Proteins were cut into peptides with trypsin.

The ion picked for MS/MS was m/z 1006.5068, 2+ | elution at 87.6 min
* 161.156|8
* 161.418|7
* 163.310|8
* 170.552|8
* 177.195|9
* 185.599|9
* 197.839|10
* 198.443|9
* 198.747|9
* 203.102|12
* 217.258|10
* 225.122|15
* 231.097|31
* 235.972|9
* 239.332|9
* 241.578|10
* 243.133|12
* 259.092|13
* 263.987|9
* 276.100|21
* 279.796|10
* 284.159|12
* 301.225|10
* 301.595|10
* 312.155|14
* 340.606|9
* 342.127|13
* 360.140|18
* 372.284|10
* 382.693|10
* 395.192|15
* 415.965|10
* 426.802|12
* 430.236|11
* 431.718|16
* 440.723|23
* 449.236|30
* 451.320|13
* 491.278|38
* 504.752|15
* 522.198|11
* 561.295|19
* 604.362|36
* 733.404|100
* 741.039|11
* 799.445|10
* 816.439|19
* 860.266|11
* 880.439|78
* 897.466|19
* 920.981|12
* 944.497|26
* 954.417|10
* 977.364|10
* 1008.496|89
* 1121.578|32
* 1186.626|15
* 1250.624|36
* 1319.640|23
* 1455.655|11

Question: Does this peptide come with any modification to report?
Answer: Yes. Modification(s): a TMTpro tag on the N-terminus and oxidation on M5.

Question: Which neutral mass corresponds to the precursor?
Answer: From (m/z − 1.00728) × 2 we get 2010.999 Da.

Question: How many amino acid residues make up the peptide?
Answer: 15 amino acid residues.

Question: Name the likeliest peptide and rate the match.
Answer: [TMTpro]-ADLEM[Oxidation]QIESLTEELA (99%)

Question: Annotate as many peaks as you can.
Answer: b2 at 491.28, b3 at 604.36, b4 at 733.40, b5 at 880.44, b6 at 1008.50, b7 at 1121.58, b8 at 1250.62, b5-64 at 816.44, b6-64 at 944.50, b8-64 at 1186.63, b9-18 at 1319.64, internal TEE-18 at 342.13, internal TEE at 360.14

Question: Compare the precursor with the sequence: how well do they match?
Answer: -0.1 ppm, based on a calculated m/z of 1006.5069.

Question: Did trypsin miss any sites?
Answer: None present.

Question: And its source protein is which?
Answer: Keratin, type I cytoskeletal 10 (KRT10, P13645), residues 267 to 281.

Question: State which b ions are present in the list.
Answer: b2, b3, b4, b5, b6, b7 and b8.